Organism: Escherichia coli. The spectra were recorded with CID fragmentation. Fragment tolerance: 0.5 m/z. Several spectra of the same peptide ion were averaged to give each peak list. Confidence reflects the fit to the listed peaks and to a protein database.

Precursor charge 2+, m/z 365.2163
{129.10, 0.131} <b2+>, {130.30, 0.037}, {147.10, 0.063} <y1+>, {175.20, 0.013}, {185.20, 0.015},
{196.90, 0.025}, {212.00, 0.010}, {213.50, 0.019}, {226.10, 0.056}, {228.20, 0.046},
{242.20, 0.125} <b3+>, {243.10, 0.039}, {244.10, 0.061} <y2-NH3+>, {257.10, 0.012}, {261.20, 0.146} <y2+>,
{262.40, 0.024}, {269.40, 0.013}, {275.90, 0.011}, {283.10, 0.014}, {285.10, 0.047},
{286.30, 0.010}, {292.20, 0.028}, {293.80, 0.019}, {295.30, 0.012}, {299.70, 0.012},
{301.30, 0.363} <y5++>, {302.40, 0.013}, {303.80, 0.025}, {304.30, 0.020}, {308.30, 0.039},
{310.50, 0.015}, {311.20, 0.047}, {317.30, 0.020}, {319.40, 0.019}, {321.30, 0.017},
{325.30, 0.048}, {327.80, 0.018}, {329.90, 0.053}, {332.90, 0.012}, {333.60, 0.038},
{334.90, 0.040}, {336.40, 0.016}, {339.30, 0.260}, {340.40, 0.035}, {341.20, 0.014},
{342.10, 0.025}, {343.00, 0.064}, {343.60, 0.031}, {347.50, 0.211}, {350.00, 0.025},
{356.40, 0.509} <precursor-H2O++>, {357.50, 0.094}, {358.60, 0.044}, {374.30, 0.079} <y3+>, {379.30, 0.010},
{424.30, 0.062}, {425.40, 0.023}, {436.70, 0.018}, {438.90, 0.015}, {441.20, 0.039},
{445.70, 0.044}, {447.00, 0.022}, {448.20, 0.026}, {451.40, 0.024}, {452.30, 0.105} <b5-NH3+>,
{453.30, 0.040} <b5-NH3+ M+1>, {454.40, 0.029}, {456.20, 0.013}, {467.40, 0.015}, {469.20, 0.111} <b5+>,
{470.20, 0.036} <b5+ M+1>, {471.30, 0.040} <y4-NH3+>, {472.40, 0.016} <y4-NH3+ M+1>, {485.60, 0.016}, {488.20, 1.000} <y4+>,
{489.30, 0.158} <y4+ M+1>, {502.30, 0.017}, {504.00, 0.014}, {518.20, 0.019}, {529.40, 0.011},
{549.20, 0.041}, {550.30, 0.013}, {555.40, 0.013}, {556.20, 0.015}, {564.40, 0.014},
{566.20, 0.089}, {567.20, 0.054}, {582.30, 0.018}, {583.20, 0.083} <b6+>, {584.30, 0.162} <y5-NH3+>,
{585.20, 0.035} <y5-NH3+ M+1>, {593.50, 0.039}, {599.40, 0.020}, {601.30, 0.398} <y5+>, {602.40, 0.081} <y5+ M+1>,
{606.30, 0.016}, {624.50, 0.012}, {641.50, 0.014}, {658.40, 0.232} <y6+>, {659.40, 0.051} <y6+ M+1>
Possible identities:
1) AGINLNK: secure
Monoisotopic mass: 728.4181 Da; Bonds covered: 6 of 6; From protein: Phage shock protein C (pspC, P0AFN2); Residues: 2-8